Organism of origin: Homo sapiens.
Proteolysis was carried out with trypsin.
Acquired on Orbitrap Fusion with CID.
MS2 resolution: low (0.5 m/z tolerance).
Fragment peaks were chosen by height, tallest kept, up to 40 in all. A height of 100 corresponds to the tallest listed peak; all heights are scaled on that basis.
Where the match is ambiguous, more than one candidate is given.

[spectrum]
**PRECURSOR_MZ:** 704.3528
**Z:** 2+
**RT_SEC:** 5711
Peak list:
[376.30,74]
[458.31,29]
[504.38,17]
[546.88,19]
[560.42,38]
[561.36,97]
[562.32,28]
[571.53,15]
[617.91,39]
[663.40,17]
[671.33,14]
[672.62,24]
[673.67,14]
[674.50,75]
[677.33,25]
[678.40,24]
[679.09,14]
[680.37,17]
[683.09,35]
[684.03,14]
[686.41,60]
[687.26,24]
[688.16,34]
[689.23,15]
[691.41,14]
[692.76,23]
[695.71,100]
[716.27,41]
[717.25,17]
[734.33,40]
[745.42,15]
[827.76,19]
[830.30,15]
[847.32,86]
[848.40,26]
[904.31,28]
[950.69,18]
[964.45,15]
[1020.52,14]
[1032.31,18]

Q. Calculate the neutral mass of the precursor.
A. 1406.691 Da [(m/z − 1.00728) × 2].

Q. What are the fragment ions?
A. 376.30 y1; 504.38 y2; 561.36 y3; 674.50 y4; 745.42 y5; 560.42 y9(2+); 617.91 y10(2+); 663.40 b6; 734.33 b7; 847.32 b8; 904.31 b9; 1032.31 b10; 716.27 b7-H2O; 695.71 p-H2O(2+); 717.25 b7-H2O 13C; 848.40 b8 13C

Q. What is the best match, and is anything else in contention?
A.
- (ac)-MDTGDTALGQK(tmt) 99%

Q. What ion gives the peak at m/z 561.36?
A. You are looking at y3 at m/z 561.36, which corresponds to the last 3 residues (GQK), charge 1+.

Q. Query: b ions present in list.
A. b6, b7, b8, b9 and b10.

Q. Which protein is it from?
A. Transcription factor HIVEP2 (HIVEP2, P31629), residues 1 to 11.

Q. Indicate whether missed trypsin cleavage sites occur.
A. No, none.